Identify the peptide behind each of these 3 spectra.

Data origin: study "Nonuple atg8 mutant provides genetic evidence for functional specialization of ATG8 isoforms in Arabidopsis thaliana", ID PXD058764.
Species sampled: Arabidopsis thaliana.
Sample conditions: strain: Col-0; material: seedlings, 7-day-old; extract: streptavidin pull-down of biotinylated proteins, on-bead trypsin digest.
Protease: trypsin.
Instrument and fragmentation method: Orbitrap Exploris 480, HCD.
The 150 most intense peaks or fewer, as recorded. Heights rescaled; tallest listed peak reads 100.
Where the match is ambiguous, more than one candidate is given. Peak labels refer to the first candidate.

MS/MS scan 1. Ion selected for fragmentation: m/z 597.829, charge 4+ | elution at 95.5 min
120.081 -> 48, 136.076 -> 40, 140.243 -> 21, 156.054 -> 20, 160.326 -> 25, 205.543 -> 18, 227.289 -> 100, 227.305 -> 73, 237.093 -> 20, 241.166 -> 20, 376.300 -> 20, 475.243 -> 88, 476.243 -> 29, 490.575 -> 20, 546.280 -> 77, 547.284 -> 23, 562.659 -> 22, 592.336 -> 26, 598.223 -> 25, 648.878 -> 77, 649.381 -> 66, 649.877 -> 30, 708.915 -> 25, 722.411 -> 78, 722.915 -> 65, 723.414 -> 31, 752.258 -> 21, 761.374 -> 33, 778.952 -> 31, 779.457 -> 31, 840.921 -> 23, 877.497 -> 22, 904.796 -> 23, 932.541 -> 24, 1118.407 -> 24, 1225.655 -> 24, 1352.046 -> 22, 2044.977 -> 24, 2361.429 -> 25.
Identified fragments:
y(4)	475.243
y(5)	546.280
y(8)	761.374
b(11)^2	592.336
b(12)^2	648.878
b(13)^2	722.411
b(14)^2	778.952
b(17)-H2O^2	877.497
imm(F)	120.081
y(4) iso1	476.243
y(5) iso1	547.284
b(12)^2 iso1	649.381
b(12)^2 iso2	649.877
b(13)^2 iso1	722.915
b(13)^2 iso2	723.414
b(14)^2 iso1	779.457
Possible identities:
* VPLHISTVAHQLFLAGSAAGWGR: highly likely
Modified residues: none | Calculated monoisotopic mass: 2387.2862 Da | Cleavages seen: 7 of 22 | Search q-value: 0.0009

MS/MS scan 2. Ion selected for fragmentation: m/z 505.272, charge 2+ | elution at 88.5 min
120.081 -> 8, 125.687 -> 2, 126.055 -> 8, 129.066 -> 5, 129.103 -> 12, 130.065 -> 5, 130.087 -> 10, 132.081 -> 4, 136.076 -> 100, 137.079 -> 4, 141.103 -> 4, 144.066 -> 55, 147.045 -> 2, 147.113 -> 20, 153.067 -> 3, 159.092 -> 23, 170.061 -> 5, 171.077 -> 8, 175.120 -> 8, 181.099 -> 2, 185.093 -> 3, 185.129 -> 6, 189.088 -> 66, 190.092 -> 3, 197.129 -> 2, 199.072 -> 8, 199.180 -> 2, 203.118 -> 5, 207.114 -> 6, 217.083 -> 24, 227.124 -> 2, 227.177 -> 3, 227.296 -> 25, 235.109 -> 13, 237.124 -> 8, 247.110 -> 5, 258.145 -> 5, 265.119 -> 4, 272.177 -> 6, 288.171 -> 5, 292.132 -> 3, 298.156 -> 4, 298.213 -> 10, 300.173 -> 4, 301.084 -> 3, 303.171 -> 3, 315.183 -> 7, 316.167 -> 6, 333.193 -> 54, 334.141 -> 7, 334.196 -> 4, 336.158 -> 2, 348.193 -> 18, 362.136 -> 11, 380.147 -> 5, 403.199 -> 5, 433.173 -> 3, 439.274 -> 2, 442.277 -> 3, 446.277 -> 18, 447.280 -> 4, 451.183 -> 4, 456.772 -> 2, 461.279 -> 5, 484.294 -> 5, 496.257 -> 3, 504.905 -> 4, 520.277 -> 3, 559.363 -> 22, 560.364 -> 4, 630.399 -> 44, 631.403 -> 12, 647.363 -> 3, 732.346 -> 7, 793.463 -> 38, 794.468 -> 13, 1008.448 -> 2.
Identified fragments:
y(1)	147.113
y(2)	333.193
y(3)	446.277
y(4)	559.363
y(5)	630.399
y(6)	793.463
b(2)	217.083
b(3)	380.147
b(4)	451.183
y(1)-H2O	129.103
y(1)-NH3	130.087
y(2)-H2O	315.183
y(2)-NH3	316.167
b(2)-H2O	199.072
b(3)-H2O	362.136
b(4)-H2O	433.173
a(2)	189.088
internal AL	185.129
internal LL-CO	199.180
internal YA-CO	207.114
internal LL	227.177
internal YA	235.109
internal TY-CO	237.124
internal TY-H2O	247.110
internal TY	265.119
internal LW-CO	272.177
internal ALL	298.213
internal LW	300.173
internal TYA	336.158
internal YAL	348.193
internal YALL	461.279
internal ALLW	484.294
imm(Y)	136.076
imm(W)	159.092
imm(Y) iso1	137.079
a(2) iso1	190.092
y(2) iso1	334.196
y(3) iso1	447.280
y(4) iso1	560.364
y(5) iso1	631.403
y(6) iso1	794.468
Possible identities:
* DTYALLWK: almost certain
Modified residues: none | Calculated monoisotopic mass: 1008.5280 Da | Cleavages seen: 6 of 7 | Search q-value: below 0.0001

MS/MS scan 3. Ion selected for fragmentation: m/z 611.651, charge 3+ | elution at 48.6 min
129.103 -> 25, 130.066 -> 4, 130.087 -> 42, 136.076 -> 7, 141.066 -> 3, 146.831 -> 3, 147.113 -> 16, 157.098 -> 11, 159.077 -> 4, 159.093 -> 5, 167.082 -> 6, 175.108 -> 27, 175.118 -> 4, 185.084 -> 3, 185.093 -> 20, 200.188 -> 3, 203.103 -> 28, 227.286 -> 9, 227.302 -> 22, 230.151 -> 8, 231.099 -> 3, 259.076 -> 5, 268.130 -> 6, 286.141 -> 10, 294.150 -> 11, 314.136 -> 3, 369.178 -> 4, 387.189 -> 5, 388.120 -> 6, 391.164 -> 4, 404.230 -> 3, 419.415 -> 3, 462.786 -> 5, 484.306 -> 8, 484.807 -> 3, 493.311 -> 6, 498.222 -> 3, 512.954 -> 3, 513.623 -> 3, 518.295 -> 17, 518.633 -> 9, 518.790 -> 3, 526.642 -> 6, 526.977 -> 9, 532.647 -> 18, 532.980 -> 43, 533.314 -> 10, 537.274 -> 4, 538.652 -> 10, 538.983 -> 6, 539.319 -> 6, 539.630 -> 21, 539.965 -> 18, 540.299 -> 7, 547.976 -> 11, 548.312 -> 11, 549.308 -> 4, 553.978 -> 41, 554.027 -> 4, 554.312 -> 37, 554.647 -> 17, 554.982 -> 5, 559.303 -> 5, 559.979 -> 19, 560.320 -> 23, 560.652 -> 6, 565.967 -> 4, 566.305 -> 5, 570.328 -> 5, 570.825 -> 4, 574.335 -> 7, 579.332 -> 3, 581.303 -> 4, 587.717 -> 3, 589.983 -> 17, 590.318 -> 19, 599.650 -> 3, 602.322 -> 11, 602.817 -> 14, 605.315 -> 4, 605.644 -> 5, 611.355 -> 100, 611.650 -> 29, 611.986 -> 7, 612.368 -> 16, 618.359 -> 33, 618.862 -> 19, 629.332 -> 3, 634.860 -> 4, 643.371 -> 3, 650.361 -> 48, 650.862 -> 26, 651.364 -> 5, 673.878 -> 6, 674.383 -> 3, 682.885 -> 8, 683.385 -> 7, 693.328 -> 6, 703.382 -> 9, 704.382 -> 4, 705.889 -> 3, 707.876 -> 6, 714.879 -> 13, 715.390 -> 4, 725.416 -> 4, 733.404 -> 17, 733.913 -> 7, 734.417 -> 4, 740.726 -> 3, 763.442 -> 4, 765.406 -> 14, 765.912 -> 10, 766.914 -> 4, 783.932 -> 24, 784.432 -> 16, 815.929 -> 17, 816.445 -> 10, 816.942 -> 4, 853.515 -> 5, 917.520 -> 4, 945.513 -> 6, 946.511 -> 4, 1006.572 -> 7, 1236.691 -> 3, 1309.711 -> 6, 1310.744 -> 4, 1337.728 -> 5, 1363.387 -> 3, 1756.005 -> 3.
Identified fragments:
y(1)	147.113
y(2)	294.150
y(5)	537.274
y(6)	650.361
y(7)	763.442
y(9)	917.520
y(13)^2	714.879
y(14)^2	765.406
y(15)^2	815.929
b(2)	203.103
y(1)-H2O	129.103
y(1)-NH3	130.087
y(2)-CH4SO	230.151
y(9)-CH4SO	853.515
y(13)-CH4SO^2	682.885
y(14)-CH4SO^2	733.404
y(15)-CH4SO^2	783.932
b(2)-H2O	185.093
b(3)-H2O	286.141
b(4)-H2O	387.189
a(2)	175.108
internal GSVM[Oxidation]	391.164
y(6) iso1	651.364
y(13)-CH4SO^2 iso1	683.385
y(14)^2 iso1	765.912
y(15)-CH4SO^2 iso1	784.432
Possible identities:
* TTTTEPERPGLIGSVM[Oxidation]K: almost certain
Modified residues: oxidation on M16 | Calculated monoisotopic mass: 1831.9350 Da | Cleavages seen: 9 of 16 | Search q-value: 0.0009